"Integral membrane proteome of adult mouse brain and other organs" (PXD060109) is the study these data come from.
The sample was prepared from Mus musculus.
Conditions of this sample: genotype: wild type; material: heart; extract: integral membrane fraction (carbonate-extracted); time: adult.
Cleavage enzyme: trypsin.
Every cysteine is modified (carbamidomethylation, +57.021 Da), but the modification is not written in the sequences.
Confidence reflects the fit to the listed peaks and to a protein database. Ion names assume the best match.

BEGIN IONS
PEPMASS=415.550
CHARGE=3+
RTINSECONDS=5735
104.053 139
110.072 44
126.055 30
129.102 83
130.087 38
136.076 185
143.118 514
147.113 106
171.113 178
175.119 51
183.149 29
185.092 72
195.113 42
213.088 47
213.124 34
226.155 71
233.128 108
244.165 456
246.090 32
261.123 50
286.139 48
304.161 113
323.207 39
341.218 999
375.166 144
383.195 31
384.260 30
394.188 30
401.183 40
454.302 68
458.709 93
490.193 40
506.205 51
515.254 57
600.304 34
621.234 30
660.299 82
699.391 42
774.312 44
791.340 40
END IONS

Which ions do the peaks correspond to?
147.113	y1 +K
244.165	y2 +P
341.218	y3 +P
454.302	y4 +L
699.391	y6 +NM
171.113	b2 +GL
286.139	b3 +D
383.195	b4 +P
660.299	b6 +YN
791.340	b7 +M
129.102	y1-H2O
130.087	y1-NH3
226.155	y2-H2O
323.207	y3-H2O
774.312	b7-NH3
143.118	a2
185.092	int DP-CO
195.113	int PP
213.088	int DP
233.128	int PY-CO
246.090	int NM
261.123	int PY
375.166	int PYN
490.193	int DPYN
506.205	int PYNM
104.053	immonium M
136.076	immonium Y

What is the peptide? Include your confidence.
- GLDPYNMLPPK | 99%

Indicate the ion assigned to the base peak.
The peak at m/z 341.218 is y3: the last 3 residues (PPK), charge 1+.

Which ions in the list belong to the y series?
y1, y2, y3, y4 and y6.